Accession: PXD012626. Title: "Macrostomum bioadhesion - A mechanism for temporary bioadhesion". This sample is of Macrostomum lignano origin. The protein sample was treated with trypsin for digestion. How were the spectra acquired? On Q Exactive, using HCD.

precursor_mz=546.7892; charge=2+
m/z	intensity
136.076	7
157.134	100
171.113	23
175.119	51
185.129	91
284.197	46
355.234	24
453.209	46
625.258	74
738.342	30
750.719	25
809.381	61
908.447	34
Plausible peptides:
#1 AIVAIGDYDR (confidence 0.99)
Mass error: +2.5 ppm
Matched intensity: 96%
Observed mass: 1091.564 Da
Matched peaks:
imm Y	136.076
a2	157.134
internal VA	171.113
y1	175.119
b2	185.129
b3	284.197
b4	355.234
y3	453.209
y5	625.258
y6	738.342
y7	809.381
y8	908.447